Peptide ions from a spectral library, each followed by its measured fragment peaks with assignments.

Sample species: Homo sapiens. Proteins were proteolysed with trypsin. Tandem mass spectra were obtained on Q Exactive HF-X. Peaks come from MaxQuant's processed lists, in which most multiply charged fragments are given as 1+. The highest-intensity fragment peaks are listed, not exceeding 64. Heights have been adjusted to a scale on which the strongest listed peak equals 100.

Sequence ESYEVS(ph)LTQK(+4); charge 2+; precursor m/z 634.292
201.125 <4>
203.067 <8>
217.083 <8> (b2)
223.108 <14>
226.119 <7>
230.115 <4>
261.188 <5> (y2-H2O)
262.171 <8> (y2-NH3)
265.118 <10>
279.197 <7> (y2)
293.114 <34>
300.121 <5>
316.129 <8>
334.141 <7>
344.126 <6>
355.229 <7>
361.188 <4>
362.135 <17> (b3-H2O)
365.220 <7>
380.145 <4> (b3)
380.195 <3> (y6^2)
380.245 <22> (y3)
410.027 <6>
428.037 <14>
468.266 <4>
476.043 <4>
477.268 <7> (y8-H3PO4^2)
486.800 <4>
491.180 <7> (b4-H2O)
493.331 <5> (y4)
507.042 <5>
508.005 <12>
515.258 <13>
515.794 <5>
540.295 <4>
544.341 <3>
561.346 <4>
562.351 <47> (y5-H3PO4)
590.344 <7>
643.412 <4>
648.307 <4>
658.294 <14>
660.314 <16> (y5)
660.433 <4>
661.421 <83> (y6-H3PO4)
678.321 <21>
759.393 <6> (y6)
760.359 <100>
771.444 <4>
772.456 <32>
789.456 <6>
790.461 <38> (y7-H3PO4)
840.346 <4>
841.382 <7>
870.434 <5> (y7-H2O)
897.401 <7>
898.409 <86>
953.526 <26> (y8-H3PO4)
968.435 <6>
969.445 <70>
1012.566 <7>
1040.558 <4> (y9-H3PO4)
1066.500 <80>
1079.068 <6>
Posterior probability: 99%

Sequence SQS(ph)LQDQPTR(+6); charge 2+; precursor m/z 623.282
200.139 <4>
209.459 <3>
216.098 <29> (b2)
238.084 <5>
239.114 <10>
244.092 <3> (internal QD)
258.099 <4>
266.151 <5>
268.094 <29>
275.125 <7>
282.186 <4> (y2)
285.120 <34> (b3-H3PO4)
294.146 <4>
311.172 <7>
317.161 <7>
335.219 <3>
345.156 <3>
353.183 <5>
362.214 <6> (y3-NH3)
363.165 <4>
370.208 <9>
371.156 <5>
379.240 <58> (y3)
383.097 <4> (b3)
398.205 <11> (b4-H3PO4)
426.198 <3>
444.196 <3>
489.288 <7> (y4-H2O)
490.276 <7> (y4-NH3)
494.310 <4>
507.299 <44> (y4)
524.730 <5>
525.254 <4>
526.257 <4> (b5-H3PO4)
554.257 <4>
556.787 <4>
565.331 <9>
583.272 <6>
605.293 <4>
641.299 <4>
652.270 <7>
732.373 <4> (y6-H2O)
733.359 <13> (y6-NH3)
744.305 <4>
750.386 <61> (y6)
858.389 <5>
863.471 <54> (y7)
873.442 <3>
931.485 <3>
932.492 <100> (y8-H3PO4)
950.502 <5>
960.480 <3>
999.469 <4>
1017.480 <6>
1030.467 <17> (y8)
1042.535 <9>
1043.511 <3>
1099.579 <7>
1101.551 <8>
1130.633 <16>
1132.467 <7>
1146.584 <25>
1163.587 <6>
1227.615 <4>
Posterior probability: 99%